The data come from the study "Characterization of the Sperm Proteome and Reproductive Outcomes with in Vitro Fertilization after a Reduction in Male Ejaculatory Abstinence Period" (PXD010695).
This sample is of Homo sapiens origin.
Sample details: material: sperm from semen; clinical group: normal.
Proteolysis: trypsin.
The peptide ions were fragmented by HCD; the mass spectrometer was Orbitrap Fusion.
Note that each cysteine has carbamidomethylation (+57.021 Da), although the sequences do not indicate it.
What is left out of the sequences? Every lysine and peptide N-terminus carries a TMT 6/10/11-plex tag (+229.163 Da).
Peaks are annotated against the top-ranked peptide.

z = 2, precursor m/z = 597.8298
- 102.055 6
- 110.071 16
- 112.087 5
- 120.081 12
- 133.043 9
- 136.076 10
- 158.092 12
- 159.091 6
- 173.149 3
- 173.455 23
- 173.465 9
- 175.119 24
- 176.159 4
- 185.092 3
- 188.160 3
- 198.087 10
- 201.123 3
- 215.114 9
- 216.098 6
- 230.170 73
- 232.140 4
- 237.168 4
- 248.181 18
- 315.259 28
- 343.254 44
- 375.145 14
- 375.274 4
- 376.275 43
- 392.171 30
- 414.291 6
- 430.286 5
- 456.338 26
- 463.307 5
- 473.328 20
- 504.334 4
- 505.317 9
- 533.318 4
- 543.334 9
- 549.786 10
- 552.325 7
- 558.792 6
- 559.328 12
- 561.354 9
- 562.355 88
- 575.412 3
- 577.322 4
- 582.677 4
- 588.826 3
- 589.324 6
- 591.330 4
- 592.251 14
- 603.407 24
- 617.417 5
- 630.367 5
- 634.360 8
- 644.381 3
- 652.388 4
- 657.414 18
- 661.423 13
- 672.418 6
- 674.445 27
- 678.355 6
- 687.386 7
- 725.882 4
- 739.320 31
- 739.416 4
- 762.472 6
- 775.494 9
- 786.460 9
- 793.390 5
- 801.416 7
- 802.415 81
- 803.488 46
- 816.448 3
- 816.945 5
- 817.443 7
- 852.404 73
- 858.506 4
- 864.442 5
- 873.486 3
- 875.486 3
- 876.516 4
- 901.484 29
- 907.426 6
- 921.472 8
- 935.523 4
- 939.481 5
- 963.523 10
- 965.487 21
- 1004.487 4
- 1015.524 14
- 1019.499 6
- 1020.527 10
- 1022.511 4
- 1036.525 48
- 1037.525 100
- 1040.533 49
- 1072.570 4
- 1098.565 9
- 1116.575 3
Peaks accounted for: y1 +R 175.119, y2 +G 232.140, y3 +C 392.171, y5 +AE 592.251, y6 +F 739.320, y7 +L 852.404, b1 +I 343.254, b2 +L 456.338, b3 +F 603.407, b4 +A 674.445, b5 +E 803.488, b6 +C 963.523, y1-NH3 158.092, y2-NH3 215.114, y3-NH3 375.145, a1 315.259, a3 575.412, a5 775.494, a6 935.523, precursor-H2O^2 588.826, immonium E 102.055, immonium R-NH3 112.087, immonium F 120.081, immonium C(cam) 133.043, intact tag 230.170
Peptide call: ILFAECGR
Reliability: high, 99%
Calculated mass: 1193.6430 Da; Precursor error: +1.7 ppm; Cleavages seen: 7 of 7; Protein: TBC1 domain family member 8B (TBC1D8B, Q0IIM8); Protein's organism: Homo sapiens; Observed mass: 1193.645 Da